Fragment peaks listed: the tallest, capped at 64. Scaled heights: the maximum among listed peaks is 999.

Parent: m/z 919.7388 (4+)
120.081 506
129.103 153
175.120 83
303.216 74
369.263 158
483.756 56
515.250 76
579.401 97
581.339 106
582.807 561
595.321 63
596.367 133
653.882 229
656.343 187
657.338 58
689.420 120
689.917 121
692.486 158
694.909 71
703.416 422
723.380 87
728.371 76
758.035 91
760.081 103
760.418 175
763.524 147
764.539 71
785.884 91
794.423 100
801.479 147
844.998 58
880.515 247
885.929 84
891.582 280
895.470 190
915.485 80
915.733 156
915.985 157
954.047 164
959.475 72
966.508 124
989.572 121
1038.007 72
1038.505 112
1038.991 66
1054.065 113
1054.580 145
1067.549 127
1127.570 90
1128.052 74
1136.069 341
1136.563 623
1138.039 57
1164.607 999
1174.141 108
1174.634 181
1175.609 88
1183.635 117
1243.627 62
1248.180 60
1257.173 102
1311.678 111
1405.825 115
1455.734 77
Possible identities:
#1 VIRPILAQKGDDVPVSAFAENGSFPTATAQYEKR	99%
Modified residues: none | Calculated monoisotopic mass: 3674.9057 Da | Error: +5.6 ppm | Matched intensity: 80% | Bond coverage: 25 of 33 | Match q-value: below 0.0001
Annotated peaks:
120.081	immonium F
175.120	y1
303.216	y2
369.263	b3
483.756	y8 2+
579.401	b5
582.807	y10 2+
595.321	y4
596.367	b11 2+
653.882	b12 2+
656.343	y11 2+
692.486	b6
694.909	b13-NH3 2+
703.416	b13 2+
723.380	y5
728.371	y13 2+
760.081	b22 3+
760.418	b22 3+ isotope
763.524	b7
794.423	y6
801.479	b15 2+
844.998	b16 2+
880.515	b17 2+
891.582	b8
895.470	y7
915.485	precursor-NH3 4+
915.733	precursor-NH3 4+ isotope
915.985	precursor-NH3 4+ 2nd isotope
954.047	b18 2+
966.508	y8
989.572	b19 2+
1038.007	y19 2+
1038.505	y19 2+ isotope
1067.549	y9
1136.069	y21 2+
1136.563	y21 2+ isotope
1164.607	y10
1174.141	b23-H2O 2+
1174.634	b23-NH3 2+
1311.678	y11
1405.825	b13
1455.734	y13

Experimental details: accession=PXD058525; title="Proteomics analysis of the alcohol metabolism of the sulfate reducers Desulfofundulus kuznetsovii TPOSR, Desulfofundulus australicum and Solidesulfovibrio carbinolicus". Sample details: material: cells; genotype: wild type; treatment: electron donor: methanol; dose: 20 mM; medium: sulfate basal medium with cobalt and vitamin B12; time: mid-exponential phase. Cleavage enzyme: trypsin. Peptides were fragmented with HCD and the spectra were recorded on Orbitrap Exploris 480.